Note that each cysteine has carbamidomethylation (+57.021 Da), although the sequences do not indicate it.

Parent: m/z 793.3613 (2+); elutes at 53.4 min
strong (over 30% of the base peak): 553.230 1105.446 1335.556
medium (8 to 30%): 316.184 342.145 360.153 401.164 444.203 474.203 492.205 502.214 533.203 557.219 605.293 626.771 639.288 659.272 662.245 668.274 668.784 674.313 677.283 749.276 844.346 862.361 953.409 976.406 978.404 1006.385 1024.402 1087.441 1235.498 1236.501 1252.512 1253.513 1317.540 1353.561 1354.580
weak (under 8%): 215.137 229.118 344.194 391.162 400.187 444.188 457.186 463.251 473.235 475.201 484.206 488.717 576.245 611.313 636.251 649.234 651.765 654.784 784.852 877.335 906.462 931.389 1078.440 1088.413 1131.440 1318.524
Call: VEGDTCSLNEFTIT, very high
Theoretical neutral mass: 1584.6978 Da
Explained intensity: 53%
Backbone bonds with an ion: 10 of 13
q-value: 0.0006
Specificity: one end was not made by the enzyme
Annotated peaks: y2-H2O (215.137) | b2 (229.118) | y3-H2O (316.184) | NEF internal (391.162) | b4 (401.164) | y4-H2O (463.251) | b5-H2O (484.206) | NEFT internal (492.205) | b5 (502.214) | b6 (662.245) | b7 (749.276) | b8-H2O (844.346) | b8 (862.361) | y8-H2O (906.462) | b9 (976.406) | b10-H2O (1087.441) | b10-NH3 (1088.413) | b10 (1105.446) | b11-NH3 (1235.498) | b11-NH3 isotope (1236.501) | b11 (1252.512) | b11 isotope (1253.513) | b12-H2O (1335.556) | b12 (1353.561)

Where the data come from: organism=Homo sapiens. Experimental condition: strain: FreeStyle 293-F; material: cells; treatment: vehicle (DMSO); time: 10 min. Cleaved with trypsin.